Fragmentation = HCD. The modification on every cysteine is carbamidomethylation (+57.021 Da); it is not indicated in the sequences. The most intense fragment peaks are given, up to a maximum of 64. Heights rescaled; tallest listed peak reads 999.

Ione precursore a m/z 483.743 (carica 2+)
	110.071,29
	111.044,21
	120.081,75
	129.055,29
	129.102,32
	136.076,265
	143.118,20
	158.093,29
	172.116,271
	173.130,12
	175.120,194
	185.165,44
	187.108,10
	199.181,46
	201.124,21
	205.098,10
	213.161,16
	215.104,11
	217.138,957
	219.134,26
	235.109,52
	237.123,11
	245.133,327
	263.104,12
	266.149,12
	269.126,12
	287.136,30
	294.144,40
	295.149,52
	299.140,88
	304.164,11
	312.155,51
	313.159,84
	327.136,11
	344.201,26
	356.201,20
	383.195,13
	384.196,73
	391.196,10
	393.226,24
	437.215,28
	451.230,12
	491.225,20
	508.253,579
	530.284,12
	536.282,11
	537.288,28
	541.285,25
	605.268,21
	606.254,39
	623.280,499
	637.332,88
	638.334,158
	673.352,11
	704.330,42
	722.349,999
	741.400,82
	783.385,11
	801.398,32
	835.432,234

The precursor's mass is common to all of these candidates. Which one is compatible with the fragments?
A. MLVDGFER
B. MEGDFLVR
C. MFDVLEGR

Option A. Count of matched b and y ions: 9 for A, 2 for B and 2 for C.

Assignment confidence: 99%
Ion assignments:
imm F 120.081
y1-17 158.093
y1 175.120
int(LV-28) 185.165
int(VD-28) 187.108
int(GF) 205.098
int(LV) 213.161
int(VD) 215.104
a2 217.138
b2 245.133
y2-17 287.136
y2 304.164
b3 344.201
y3 451.230
y4-17 491.225
y4 508.253
y5-18 605.268
y5-17 606.254
y5 623.280
y6 722.349
y7 835.432